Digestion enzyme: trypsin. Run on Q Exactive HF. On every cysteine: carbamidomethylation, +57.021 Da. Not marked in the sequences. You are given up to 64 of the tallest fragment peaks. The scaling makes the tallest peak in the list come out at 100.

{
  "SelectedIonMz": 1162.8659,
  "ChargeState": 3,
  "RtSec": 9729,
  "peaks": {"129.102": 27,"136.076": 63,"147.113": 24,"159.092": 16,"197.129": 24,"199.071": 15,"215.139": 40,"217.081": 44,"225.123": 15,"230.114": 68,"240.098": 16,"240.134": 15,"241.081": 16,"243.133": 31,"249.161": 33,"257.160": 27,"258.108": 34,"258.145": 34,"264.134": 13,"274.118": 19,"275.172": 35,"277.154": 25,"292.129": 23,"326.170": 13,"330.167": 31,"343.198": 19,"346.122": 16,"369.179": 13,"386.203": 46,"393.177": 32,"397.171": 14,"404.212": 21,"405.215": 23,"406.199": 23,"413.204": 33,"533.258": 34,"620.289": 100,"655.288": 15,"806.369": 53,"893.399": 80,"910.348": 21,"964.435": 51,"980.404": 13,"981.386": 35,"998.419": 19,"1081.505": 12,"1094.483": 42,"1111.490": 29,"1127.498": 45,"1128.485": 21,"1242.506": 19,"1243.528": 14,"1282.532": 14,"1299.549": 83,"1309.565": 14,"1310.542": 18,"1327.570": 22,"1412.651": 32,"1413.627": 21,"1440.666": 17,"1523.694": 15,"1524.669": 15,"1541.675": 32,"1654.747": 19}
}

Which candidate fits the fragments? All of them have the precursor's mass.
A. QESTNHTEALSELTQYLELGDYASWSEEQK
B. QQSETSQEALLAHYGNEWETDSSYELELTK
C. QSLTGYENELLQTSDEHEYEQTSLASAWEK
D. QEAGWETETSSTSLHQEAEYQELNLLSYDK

A, namely QESTNHTEALSELTQYLELGDYASWSEEQK. Counting the matched b and y ions gives 18 for A, 1 for B, 3 for C and 2 for D.

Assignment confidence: confident, 99%
Identified fragments: y5 620.29, y11 1299.55, y7 893.40, a2 230.11, imm. Y 136.08, y6 806.37, y8 964.44, y3-H2O 386.20, y9 1127.50, ES internal 217.08, b10-NH3 1094.48, LT internal 215.14, b9-NH3 981.39, y2 275.17, b2 258.11, y2-NH3 258.15, y4 533.26, YL-CO internal 249.16, y13 1541.68, y12 1412.65, TQY internal 393.18, EL internal 243.13, LSE internal 330.17, b10 1111.49, y2-H2O 257.16, y1-H2O 129.10, YL internal 277.15, LT-H2O internal 197.13, y1 147.11, QYL internal 405.22, YLE internal 406.20, QY internal 292.13, b12 1327.57, y3 404.21, b8-NH3 910.35, b9 998.42, SW internal 274.12, LTQ internal 343.20, y14 1654.75, b12-NH3 1310.54, b13 1440.67, b2-H2O 240.10, b2-NH3 241.08, imm. W 159.09, SEE internal 346.12, b14-NH3 1524.67, ES-H2O internal 199.07, b12-H2O^2 655.29, EL-H2O internal 225.12, b14-H2O 1523.69, b12-H2O 1309.57, y11-NH3 1282.53, QY-CO internal 264.13, b9-H2O 980.40